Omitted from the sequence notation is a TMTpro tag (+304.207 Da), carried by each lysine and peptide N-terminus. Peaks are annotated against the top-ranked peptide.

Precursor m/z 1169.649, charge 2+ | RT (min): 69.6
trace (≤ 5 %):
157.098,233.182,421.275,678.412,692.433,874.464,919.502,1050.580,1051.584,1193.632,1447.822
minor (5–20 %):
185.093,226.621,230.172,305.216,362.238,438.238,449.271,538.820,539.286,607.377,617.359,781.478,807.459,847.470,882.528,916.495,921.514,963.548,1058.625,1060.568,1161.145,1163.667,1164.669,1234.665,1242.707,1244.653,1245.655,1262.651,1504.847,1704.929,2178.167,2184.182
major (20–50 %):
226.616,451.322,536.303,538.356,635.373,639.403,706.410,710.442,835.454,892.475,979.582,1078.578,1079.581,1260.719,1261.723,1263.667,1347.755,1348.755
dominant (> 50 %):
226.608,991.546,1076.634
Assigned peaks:
ion	m/z
internal GV	157.098
internal SP	185.093
intact tag	305.216
b1+	362.238
a2+	421.275
internal PPTAA	438.238
b2+	449.271
y1+	451.322
b3+	536.303
y2+	538.356
internal PPTAAT	539.286
a4+	607.377
b4-H2O+	617.359
b4+	635.373
y3+	639.403
a5+	678.412
y4-H2O+	692.433
b5+	706.410
y4+	710.442
y5+	781.478
a6+	807.459
b6+	835.454
b7-H2O+	874.464
y6+	882.528
b7+	892.475
a8+	963.548
y7+	979.582
b8+	991.546
a9+	1050.580
a9+ 13C	1051.584
y8-H2O+	1058.625
b9-H2O+	1060.568
y8+	1076.634
b9+	1078.578
b9+ 13C	1079.581
parent-NH3++	1161.145
y9+	1163.667
y10-H2O+	1242.707
b11-H2O+	1244.653
b11-H2O+ 13C	1245.655
y10+	1260.719
y11+	1347.755
y11+ 13C	1348.755
ID: GSSVAEGVSPSPPTAATSK - firm
Molecular formula: C88[13C]14H170N22[15N]4O35 | Monoisotopic mass: 2337.2673 Da | Matched intensity: 71% | Bond coverage: 18 of 18 | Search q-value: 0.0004 | From protein: Microtubule cross-linking factor 3 (Mtcl3, Q6NZL0) | Observed mass: 2337.283 Da

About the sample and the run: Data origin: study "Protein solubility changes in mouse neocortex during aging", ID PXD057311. Source species: Mus musculus. Protease for the digest: trypsin. Fragmentation: HCD; instrument: Orbitrap Exploris 480.